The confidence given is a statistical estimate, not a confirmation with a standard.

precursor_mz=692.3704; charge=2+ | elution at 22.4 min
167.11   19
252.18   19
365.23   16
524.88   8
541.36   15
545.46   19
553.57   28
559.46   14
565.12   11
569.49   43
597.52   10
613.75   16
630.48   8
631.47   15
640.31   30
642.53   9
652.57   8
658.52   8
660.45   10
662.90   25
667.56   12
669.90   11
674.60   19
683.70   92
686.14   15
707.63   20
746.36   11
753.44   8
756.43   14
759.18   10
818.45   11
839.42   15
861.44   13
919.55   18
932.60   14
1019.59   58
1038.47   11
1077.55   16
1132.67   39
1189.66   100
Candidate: H(cam)GISGSKDSVLAR 0.55; or (cam)-HGISGSKDSVLAR 0.35
Marked peaks, taking the likeliest candidate: {"545.46": "y5", "660.45": "y6", "932.60": "y9", "1019.59": "y10", "1132.67": "y11", "1189.66": "y12", "252.18": "b2", "365.23": "b3", "839.42": "b8", "167.11": "a1", "683.70": "prec-H2O²⁺"}

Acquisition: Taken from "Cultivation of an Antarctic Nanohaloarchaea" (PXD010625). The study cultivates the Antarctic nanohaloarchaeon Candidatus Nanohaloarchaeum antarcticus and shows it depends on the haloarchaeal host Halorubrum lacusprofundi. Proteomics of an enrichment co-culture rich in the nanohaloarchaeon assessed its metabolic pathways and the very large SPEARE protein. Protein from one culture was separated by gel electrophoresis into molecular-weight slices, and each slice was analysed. Conditions of this sample: run type: fraction series; organism: Candidatus Nanohaloarchaeum antarcticus with Halorubrum lacusprofundi (enrichment co-culture); material: cells (whole cell protein extract); extract: SDS-PAGE gel slice, in-gel trypsin digest; fraction: gel slice below 52 kDa. Protease: trypsin. Spectra from Orbitrap Fusion Lumos. MS2 resolution: low (0.5 m/z tolerance).